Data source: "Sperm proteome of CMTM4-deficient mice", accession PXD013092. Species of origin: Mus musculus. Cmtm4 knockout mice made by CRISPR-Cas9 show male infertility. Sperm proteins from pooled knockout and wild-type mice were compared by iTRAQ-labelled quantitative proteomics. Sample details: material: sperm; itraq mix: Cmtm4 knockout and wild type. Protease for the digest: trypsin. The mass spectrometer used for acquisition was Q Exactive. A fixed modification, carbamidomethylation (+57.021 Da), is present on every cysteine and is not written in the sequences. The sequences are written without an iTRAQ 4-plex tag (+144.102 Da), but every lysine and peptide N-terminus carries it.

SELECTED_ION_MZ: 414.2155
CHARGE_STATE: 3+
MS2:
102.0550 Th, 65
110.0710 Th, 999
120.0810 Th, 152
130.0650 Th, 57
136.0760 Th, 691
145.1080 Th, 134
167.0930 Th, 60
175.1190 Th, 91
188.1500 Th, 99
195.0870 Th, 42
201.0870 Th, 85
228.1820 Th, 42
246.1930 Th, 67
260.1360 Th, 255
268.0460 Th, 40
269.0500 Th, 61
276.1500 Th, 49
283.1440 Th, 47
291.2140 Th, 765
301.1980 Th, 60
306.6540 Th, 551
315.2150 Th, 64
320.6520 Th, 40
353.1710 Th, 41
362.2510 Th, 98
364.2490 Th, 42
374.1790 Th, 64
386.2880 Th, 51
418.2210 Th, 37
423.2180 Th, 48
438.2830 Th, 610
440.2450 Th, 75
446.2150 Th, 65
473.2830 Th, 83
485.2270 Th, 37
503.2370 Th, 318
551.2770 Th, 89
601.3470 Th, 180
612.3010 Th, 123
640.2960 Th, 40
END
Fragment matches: 110.0710 = immonium H, 120.0810 = immonium F, 136.0760 = immonium Y, 145.1080 = whole tag, 167.0930 = internal GH-CO, 195.0870 = internal GH, 260.1360 = b1, 291.2140 = y1, 320.6520 = b4++, 418.2210 = a2, 438.2830 = y2, 446.2150 = b2, 485.2270 = b3-H2O, 503.2370 = b3, 601.3470 = y3, 612.3010 = a4, 640.2960 = b4
Possible identities: {"DWGHYFK": "very strong, 99%"}
Elemental formula: C55[13C]6H81N13[15N]2O13; Calculated mass: 1239.6280 Da; Precursor mass error: -2.7 ppm; Explained intensity: 70%; Bond coverage: 6 of 6; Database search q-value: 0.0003; Protein match: Keratin, type I cytoskeletal 18 (Krt18, P05784); Protein positions: 118-124; Residues whose order the peaks leave open: none